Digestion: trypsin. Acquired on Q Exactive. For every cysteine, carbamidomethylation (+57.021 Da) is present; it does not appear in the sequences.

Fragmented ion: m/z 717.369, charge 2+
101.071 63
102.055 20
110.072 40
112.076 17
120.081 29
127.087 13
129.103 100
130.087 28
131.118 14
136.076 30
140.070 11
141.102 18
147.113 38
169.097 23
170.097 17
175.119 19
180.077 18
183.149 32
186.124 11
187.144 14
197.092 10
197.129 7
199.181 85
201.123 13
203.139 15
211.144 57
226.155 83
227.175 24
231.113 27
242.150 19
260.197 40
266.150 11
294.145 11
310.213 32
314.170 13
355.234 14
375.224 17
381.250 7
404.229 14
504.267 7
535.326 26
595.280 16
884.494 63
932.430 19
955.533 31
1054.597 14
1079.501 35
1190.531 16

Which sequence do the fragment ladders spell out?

The precursor sits at m/z 717.369 with charge 2+, so the neutral mass is 1432.723 Da.

Take water plus a proton (19.018) as the start and read the y series from the C-terminus:
y1 147.113: +128.095 = K
y2 260.197: +113.084 = L/I
y3 375.224: +115.027 = D
y4 504.267: +129.043 = E
y 932.430: +428.163 = residues left unassigned
y 1079.501: +147.071 = F
Delta (MH+ - last y): 354.23 = residues left unassigned

b ions read from the N-terminal end; the starting point is a proton (1.007):
b2 227.175: +226.168 = a gap consistent with L/I + L/I
b3 355.234: +128.059 = Q

What the steps support is [gap 226.168]QF[gap 428.163]EDLK; they leave the rest open. Each L may be isoleucine.

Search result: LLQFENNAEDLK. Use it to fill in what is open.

LL accounts for the 226.168 gap (calc. 226.168).
ENNA accounts for the 428.163 gap (calc. 428.166).
Calculated mass 1432.720 Da; observed 1432.723 Da.

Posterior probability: 99%
Marked peaks: 129.103 [y1-H2O]; 199.181 [a2]; 101.071 [Q immonium]; 260.197 [y2]; 147.113 [y1]; 1079.501 [y9]; 120.081 [F immonium]; 130.087 [y1-NH3]; 227.175 [b2]; 102.055 [E immonium]; 932.430 [y8]; 375.224 [y3]; 595.280 [y10-H2O(2+)]; 1190.531 [y10-NH3]; 355.234 [b3]; 504.267 [y4]